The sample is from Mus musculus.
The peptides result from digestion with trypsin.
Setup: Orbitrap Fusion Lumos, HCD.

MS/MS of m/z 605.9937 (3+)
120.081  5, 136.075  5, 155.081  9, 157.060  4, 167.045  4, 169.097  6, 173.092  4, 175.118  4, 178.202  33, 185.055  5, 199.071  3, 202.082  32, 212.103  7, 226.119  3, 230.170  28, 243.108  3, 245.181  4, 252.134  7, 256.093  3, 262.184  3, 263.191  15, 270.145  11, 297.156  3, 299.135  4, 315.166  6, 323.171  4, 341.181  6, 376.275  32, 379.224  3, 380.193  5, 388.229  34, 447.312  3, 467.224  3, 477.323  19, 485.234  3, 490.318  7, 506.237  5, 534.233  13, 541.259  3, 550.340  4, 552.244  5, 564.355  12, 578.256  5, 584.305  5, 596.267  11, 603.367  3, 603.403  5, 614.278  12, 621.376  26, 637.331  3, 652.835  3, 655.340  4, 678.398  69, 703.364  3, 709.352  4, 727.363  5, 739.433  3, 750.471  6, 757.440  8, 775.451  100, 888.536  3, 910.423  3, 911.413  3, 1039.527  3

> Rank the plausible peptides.
SNLPATAGSEIPGGSTK(+229.16)
Est. probability: 99%

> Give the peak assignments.
155.08 (internal PG); 169.10 (internal PA); 173.09 (internal AT); 185.06 (b2-NH3); 202.08 (b2); 212.10 (internal PGG); 230.17 (whole tag); 252.13 (internal PAT-H2O); 270.15 (internal PAT); 297.16 (b3-H2O); 299.14 (internal PGGS); 315.17 (b3); 341.18 (internal PATA); 376.28 (y1); 379.22 (y6-H2O²⁺); 388.23 (y6²⁺); 477.32 (y2); 485.23 (internal PATAGS); 564.36 (y3); 584.31 (b6); 603.37 (y4-H2O); 621.38 (y4); 637.33 (b7-H2O); 655.34 (b7); 678.40 (y5); 757.44 (y6-H2O); 775.45 (y6); 888.54 (y7); 910.42 (b10-H2O); 911.41 (b10-NH3)